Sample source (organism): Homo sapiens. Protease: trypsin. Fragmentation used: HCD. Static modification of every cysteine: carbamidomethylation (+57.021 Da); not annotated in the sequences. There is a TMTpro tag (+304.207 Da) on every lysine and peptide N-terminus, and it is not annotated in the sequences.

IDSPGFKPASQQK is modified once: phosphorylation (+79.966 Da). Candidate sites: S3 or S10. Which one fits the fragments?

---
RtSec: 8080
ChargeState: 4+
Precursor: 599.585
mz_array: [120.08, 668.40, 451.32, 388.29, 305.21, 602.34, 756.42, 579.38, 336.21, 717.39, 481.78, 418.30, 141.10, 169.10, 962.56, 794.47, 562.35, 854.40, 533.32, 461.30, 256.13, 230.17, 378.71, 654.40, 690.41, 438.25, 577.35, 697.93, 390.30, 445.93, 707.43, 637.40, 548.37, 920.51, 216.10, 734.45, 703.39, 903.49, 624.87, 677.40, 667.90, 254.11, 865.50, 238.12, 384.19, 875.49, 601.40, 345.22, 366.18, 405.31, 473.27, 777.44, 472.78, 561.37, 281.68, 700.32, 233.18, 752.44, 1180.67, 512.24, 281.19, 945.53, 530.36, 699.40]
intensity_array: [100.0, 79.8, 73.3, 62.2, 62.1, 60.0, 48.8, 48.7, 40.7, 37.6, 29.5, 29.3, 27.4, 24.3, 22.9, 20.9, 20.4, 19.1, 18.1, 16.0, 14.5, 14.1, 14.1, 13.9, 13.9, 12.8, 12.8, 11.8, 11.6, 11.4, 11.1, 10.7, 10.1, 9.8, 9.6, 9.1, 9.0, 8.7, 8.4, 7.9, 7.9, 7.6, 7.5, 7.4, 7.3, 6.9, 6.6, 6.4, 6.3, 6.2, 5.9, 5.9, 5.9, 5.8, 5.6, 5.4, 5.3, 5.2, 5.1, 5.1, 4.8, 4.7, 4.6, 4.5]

The signal assigned to y6++ at 481.78, b7++ at 717.39 and y6 at 962.56 is compatible with S3 and not with S10. The position is S3, as in IDS(+79.97)PGFKPASQQK.

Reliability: 99%
Peak annotations: 451.32 [y1], 579.38 [y2], 707.43 [y3], 794.47 [y4], 865.50 [y5], 962.56 [y6], 481.78 [y6++], 697.93 [y7++], 418.30 [b1], 533.32 [b2], 700.32 [b3], 854.40 [b5], 717.39 [b7++], 561.37 [y2-H2O], 562.35 [y2-NH3], 281.68 [y2-NH3++], 690.41 [y3-NH3], 777.44 [y4-NH3], 945.53 [y6-NH3], 472.78 [y6-H2O++], 473.27 [y6-NH3++], 602.34 [b3-H3PO4], 699.40 [b4-H3PO4], 756.42 [b5-H3PO4], 903.49 [b6-H3PO4], 668.40 [b7-H3PO4++], 752.44 [b9-H3PO4++], 390.30 [a1], 141.10 [int(PA-CO)], 169.10 [int(PA)], 216.10 [int(SQ)], 238.12 [int(PAS-H2O)], 256.13 [int(PAS)], 384.19 [int(PASQ)], 512.24 [int(PASQQ)], 530.36 [int(KP)], 601.40 [int(KPA)], 637.40 [int(GFK)], 734.45 [int(PGFK)], 120.08 [immonium F], 305.21 [intact tag]